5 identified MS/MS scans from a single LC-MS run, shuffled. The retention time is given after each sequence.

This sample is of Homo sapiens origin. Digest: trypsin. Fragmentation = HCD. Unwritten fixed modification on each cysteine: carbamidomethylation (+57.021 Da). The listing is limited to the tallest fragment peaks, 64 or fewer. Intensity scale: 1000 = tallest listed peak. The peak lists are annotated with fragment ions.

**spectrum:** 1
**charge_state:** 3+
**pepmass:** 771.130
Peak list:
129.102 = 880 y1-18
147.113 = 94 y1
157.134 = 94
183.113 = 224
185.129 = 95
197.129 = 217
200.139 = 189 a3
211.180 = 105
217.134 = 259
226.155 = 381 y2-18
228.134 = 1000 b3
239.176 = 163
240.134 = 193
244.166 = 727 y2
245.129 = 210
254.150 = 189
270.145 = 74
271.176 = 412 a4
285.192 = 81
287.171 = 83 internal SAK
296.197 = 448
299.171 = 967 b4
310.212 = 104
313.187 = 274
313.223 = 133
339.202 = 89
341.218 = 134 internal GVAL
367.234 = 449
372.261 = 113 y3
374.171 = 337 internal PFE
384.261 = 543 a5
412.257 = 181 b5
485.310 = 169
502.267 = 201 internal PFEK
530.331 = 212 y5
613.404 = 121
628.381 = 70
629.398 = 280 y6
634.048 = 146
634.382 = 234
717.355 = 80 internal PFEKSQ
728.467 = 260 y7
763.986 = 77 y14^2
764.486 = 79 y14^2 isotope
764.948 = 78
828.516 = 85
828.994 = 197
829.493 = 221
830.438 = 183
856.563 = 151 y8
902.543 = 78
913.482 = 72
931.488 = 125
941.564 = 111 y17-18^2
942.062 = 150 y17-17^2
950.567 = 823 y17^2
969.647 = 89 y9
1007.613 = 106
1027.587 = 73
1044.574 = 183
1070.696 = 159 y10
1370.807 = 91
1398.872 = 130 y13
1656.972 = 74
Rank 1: AGVALPFEKSQLTLKVVSAKPK, 99%
tR = 42.0 min

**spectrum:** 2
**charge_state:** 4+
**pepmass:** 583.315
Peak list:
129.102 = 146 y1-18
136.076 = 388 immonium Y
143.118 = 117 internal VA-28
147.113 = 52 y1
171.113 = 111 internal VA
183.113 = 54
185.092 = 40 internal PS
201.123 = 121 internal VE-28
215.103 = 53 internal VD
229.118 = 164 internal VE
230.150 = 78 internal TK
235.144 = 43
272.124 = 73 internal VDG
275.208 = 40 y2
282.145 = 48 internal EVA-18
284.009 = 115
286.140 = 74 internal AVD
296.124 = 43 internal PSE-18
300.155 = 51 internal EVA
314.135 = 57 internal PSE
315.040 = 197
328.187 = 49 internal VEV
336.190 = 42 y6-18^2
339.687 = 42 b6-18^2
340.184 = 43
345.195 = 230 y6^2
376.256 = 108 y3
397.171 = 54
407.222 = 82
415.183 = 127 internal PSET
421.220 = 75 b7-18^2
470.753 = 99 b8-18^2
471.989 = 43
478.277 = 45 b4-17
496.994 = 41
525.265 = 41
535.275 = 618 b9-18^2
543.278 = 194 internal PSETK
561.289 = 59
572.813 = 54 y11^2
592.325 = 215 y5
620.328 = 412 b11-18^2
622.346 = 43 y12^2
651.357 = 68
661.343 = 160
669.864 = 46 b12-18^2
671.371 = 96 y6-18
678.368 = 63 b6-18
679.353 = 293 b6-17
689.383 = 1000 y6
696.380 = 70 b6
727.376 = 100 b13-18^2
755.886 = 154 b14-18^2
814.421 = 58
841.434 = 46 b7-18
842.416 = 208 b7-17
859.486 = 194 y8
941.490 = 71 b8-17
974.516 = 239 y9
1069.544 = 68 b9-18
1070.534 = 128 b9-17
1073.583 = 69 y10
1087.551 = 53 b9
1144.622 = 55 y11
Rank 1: QPRINSYVEVAVDGLPSETKK, 99%
tR = 41.7 min

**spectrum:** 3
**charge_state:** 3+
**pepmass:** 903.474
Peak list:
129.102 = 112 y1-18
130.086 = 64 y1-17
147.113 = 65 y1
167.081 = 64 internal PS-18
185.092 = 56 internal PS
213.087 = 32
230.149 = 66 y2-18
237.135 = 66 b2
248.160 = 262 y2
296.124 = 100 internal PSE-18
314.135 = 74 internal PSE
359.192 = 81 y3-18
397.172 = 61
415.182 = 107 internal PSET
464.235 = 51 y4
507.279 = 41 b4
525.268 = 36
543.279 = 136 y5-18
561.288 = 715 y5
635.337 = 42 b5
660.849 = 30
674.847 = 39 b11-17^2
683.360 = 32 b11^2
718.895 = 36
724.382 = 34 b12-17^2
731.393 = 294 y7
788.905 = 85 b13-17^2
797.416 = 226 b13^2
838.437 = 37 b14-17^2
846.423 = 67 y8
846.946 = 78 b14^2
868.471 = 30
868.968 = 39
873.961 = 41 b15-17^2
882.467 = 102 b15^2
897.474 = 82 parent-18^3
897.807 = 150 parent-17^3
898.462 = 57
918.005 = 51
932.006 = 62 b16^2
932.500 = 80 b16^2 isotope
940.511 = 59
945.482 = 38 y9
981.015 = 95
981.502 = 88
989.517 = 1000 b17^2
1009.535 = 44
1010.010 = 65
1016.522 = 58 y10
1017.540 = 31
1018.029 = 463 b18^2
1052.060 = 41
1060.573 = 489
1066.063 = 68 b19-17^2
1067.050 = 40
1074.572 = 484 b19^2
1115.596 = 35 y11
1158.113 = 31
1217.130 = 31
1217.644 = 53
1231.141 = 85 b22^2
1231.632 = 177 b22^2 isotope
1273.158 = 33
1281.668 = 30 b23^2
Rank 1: VHNRQPRINSYVEVAVDGLPSETK, 95%
tR = 39.8 min

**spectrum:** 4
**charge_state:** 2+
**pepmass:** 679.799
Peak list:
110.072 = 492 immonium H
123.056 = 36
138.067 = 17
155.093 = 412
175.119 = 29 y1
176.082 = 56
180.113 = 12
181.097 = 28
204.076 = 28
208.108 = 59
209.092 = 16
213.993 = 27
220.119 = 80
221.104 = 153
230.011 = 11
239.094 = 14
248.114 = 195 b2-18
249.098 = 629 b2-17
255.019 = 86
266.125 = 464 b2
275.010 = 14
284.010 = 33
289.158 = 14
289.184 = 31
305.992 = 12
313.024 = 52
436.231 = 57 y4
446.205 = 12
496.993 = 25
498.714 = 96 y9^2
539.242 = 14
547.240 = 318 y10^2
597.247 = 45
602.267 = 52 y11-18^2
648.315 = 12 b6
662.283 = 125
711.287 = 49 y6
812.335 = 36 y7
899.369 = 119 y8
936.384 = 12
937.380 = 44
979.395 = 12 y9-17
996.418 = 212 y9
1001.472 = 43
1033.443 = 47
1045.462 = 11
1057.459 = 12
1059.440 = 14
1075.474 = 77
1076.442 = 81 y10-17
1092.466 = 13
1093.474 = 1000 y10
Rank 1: HQPPSTN(+0.98)CFGGR, 99%
tR = 26.2 min

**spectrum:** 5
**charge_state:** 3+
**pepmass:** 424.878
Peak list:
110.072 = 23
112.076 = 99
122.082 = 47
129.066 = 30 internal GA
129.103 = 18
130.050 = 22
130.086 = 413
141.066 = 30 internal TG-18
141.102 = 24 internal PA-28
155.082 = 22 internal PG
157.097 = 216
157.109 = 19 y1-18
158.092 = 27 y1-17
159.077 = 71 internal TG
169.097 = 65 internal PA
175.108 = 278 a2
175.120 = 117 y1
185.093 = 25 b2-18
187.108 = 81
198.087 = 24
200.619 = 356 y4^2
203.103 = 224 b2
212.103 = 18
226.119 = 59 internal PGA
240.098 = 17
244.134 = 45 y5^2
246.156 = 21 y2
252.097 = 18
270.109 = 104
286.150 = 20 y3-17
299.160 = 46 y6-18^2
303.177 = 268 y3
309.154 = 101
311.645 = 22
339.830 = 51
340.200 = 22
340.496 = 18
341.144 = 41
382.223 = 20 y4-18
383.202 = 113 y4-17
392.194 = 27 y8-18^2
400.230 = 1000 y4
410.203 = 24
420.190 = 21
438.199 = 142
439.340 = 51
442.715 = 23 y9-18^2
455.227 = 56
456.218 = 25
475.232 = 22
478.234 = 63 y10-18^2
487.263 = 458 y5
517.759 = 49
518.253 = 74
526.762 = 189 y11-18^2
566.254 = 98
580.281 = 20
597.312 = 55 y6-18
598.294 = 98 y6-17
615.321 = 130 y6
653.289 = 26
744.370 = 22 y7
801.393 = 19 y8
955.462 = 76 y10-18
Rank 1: TTPATGEQSPGAR, 99%
tR = 20.7 min